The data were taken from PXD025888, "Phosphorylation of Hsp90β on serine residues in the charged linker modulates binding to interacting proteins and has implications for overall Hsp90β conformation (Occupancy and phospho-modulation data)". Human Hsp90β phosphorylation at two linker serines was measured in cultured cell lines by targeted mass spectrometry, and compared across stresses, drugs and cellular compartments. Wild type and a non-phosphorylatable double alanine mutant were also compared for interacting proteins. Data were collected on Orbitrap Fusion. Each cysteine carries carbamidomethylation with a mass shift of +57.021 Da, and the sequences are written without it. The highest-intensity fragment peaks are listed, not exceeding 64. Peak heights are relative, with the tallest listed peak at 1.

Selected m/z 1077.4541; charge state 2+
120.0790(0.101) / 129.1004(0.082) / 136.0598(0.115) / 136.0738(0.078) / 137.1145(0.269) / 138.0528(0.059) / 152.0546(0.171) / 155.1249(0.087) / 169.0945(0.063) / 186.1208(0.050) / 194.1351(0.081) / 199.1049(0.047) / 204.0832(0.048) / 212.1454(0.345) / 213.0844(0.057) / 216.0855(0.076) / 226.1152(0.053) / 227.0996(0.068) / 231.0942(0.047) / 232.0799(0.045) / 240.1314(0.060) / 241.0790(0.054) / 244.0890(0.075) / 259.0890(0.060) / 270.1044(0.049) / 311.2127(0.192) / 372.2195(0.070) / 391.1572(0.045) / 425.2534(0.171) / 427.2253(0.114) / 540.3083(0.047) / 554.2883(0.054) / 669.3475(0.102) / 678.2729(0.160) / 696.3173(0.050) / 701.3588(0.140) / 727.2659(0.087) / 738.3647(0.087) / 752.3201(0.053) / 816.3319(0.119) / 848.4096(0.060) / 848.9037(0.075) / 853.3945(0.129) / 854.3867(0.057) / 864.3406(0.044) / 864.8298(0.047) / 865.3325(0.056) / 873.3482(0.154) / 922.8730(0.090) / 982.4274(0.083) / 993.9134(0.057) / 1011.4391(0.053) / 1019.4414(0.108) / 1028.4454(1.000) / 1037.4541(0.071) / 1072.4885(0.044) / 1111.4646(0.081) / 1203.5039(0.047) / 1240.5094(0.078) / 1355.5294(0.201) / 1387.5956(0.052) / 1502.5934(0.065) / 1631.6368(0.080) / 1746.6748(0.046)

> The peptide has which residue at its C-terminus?
Lysine, K.

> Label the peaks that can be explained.
155.1249 = y1 +K[Label:13C(6)15N(2)] | 212.1454 = y2 +G | 311.2127 = y3 +V | 425.2534 = y4 +N | 554.2883 = y5 +E | 701.3588 = y6 +F | 1203.5039 = y10 | 864.3406 = y14 2+ | 427.2253 = b3 +PYR[Label:13C(6)15N(4)] | 540.3083 = b4 +I | 669.3475 = b5 +E | 727.2659 = b11 2+ | 137.1145 = y1-H2O | 194.1351 = y2-H2O | 738.3647 = b6-H3PO4 | 853.3945 = b7-H3PO4 | 982.4274 = b8-H3PO4 | 1111.4646 = b9-H3PO4 | 1240.5094 = b10-H3PO4 | 1355.5294 = b11-H3PO4 | 678.2729 = b11-H3PO4 2+ | 1502.5934 = b12-H3PO4 | 1631.6368 = b13-H3PO4 | 816.3319 = b13-H3PO4 2+ | 873.3482 = b14-H3PO4 2+ | 922.8730 = b15-H3PO4 2+ | 1028.4454 = p-H3PO4 2+ | 231.0942 = internal EE-CO | 241.0790 = internal EE-H2O | 244.0890 = internal EN | 259.0890 = internal EE | 391.1572 = internal FEN | 120.0790 = imm F | 136.0738 = imm Y | 854.3867 = b7-H3PO4 isotope | 864.8298 = y14 2+ isotope | 865.3325 = y14 2+ 2nd isotope

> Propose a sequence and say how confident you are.
  PYR[Label:13C(6)15N(4)]IES[Phospho]DEEEDFENVGK[Label:13C(6)15N(2)] (0.99)

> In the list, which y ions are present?
y1, y2, y3, y4, y5, y6, y10 and y14.

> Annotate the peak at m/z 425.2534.
Assignment for m/z 425.2534: y4, i.e. the last 4 residues (NVGK), charge 1+.

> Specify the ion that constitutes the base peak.
For m/z 1028.4454, the assignment is p-H3PO4 2+: the whole peptide after loss of phosphoric acid.